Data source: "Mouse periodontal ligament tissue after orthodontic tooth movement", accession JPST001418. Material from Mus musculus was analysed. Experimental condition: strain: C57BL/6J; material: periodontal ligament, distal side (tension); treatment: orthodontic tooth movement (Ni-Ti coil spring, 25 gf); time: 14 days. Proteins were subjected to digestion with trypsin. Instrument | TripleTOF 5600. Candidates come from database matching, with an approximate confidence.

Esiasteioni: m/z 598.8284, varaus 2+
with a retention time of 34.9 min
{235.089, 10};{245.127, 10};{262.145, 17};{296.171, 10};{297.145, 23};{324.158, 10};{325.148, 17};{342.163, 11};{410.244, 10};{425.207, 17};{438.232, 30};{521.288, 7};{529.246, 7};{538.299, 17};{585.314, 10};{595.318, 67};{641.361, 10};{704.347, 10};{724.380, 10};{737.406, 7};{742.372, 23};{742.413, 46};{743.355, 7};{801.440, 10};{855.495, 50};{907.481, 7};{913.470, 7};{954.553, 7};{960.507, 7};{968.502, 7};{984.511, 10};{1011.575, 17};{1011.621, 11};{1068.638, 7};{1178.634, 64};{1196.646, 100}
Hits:
* QGGVLFGLYSR [very strong, 99%]
Mods: none
Precursor error: +6.1 ppm
Explained intensity: 44%
Bonds covered: 5 of 10
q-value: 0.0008
Precursor neutral mass: 1195.642 Da
Order taken from the database: Q1-G2, V4-F6, Y9-R11
Explained peaks: 245.127 -> y2-NH3+; 325.148 -> b4-NH3+; 425.207 -> y3+; 438.232 -> b5-NH3+; 538.299 -> y4+; 585.314 -> b6-NH3+; 595.318 -> y5+; 724.380 -> y6-H2O+; 954.553 -> y8+; 1011.575 -> y9+; 1196.646 -> precursor+